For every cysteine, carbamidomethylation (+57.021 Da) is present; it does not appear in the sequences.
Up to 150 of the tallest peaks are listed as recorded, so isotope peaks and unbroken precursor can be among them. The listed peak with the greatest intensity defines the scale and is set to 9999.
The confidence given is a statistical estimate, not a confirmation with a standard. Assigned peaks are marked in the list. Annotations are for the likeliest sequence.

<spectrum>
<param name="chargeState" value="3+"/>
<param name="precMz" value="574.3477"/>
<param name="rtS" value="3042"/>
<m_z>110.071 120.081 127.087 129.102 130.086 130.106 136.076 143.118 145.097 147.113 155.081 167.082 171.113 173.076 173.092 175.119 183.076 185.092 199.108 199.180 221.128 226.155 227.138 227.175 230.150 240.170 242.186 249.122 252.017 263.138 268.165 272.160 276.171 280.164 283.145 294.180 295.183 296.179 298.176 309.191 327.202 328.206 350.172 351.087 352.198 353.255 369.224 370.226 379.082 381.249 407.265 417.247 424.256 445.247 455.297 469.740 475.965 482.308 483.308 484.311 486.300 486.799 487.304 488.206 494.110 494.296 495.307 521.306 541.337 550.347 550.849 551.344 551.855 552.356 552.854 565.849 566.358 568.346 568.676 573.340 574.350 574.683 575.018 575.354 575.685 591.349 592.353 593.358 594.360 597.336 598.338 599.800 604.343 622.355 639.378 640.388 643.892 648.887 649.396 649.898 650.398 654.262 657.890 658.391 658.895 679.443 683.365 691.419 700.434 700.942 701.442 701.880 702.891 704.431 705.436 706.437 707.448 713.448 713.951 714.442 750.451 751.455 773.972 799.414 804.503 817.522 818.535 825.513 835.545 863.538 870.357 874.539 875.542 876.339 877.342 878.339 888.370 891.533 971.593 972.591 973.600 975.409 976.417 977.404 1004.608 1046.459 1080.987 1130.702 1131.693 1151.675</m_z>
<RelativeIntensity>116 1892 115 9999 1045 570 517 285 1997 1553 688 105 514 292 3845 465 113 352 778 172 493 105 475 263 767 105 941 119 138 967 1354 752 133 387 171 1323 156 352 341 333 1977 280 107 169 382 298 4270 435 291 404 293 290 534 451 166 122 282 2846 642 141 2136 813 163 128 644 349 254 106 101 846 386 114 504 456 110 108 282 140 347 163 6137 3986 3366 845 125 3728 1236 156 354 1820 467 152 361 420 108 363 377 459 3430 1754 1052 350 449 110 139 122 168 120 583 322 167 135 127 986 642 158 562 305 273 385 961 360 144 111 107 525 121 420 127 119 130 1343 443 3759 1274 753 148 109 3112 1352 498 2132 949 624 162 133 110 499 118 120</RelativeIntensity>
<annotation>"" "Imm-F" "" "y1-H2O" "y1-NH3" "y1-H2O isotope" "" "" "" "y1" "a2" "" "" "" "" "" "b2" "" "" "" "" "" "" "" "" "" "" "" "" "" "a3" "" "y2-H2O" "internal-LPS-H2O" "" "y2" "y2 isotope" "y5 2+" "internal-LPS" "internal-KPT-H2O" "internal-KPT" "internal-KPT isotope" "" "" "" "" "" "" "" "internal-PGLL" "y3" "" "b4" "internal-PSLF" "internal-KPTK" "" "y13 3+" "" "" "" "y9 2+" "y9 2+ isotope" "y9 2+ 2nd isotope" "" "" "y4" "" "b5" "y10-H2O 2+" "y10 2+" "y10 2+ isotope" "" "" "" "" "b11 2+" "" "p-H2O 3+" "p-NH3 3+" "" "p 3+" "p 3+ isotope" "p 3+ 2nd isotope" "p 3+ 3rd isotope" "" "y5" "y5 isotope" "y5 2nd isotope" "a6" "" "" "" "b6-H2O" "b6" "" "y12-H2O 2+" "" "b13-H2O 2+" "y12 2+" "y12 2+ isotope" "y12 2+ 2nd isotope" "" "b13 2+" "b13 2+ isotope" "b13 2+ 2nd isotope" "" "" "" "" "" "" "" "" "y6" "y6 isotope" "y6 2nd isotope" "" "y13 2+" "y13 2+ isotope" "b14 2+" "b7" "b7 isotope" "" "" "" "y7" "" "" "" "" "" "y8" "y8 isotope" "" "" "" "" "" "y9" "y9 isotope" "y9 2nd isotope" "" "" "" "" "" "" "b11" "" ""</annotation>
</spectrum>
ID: (pyro)-QALKPTKPGLLPSLFK [99%]
Modified residues: cyclisation to pyroglutamate on the N-terminus
Formula: C83H137N19O20
Precursor error: -4.3 ppm
Cleavages seen: 14 of 15
Source protein: Protein Z-dependent protease inhibitor (SERPINA10, Q9UK55)
Stretches of unproven order: Q1-A2

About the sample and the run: The analysed material came from Homo sapiens. Peptides were fragmented with HCD.